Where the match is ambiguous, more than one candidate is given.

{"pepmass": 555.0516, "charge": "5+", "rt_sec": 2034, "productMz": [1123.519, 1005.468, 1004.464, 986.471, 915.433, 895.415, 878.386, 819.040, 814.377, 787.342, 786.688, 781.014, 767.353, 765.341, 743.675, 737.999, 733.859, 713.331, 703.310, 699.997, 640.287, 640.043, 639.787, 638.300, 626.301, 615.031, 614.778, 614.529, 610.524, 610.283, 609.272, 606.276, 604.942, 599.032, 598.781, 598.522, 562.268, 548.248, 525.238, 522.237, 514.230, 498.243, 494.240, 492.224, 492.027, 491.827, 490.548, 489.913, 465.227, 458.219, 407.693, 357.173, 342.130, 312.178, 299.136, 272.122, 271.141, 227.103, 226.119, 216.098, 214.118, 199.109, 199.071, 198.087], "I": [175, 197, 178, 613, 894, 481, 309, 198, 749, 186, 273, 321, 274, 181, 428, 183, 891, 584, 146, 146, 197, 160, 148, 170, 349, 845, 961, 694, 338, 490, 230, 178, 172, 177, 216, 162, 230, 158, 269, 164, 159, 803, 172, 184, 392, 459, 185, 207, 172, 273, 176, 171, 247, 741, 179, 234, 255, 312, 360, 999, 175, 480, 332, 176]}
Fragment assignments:
- 312.18: y2 +HR
- 498.24: y4 +GE
- 626.30: y5 +Q
- 713.33: y6 +S
- 357.17: y6 2+
- 814.38: y7 +T
- 407.69: y7 2+
- 915.43: y8 +T
- 458.22: y8 2+
- 986.47: y9 +A
- 1123.52: y10 +H
- 562.27: y10 2+
- 733.86: y13 2+ +PVF
- 743.68: y19 3+
- 786.69: y20 3+ +E
- 819.04: y21 3+ +P
- 491.83: y21 5+
- 216.10: b2 +NT
- 609.27: y5-NH3
- 198.09: b2-H2O
- 199.07: b2-NH3
- 299.14: b3-H2O
- 525.24: b5-H2O
- 199.11: int TP
- 227.10: int PE
- 342.13: int PED
- 492.03: y21 5+ M+1
- 492.22: y21 5+ M+2
Interpretation: NTTPEDEEM(+15.99)NKPVFHATTSQGEHR [99%]
Mods: oxidation on M9; Explained intensity: 55%; Bond coverage: 13 of 23; From protein: Vitellogenin (RvY_01073-1, A0A1D1UL42); Protein's organism: Ramazzottius varieornatus; Observed mass: 2770.222 Da

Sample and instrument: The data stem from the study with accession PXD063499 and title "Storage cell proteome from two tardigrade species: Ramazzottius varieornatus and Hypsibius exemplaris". Species in the dataset: Ramazzottius varieornatus and Hypsibius exemplaris. Recorded for this sample: material: storage cells; treatment: starved 48 h. The digest was prepared with trypsin. Fragmentation by HCD; spectra measured on Orbitrap Exploris 480.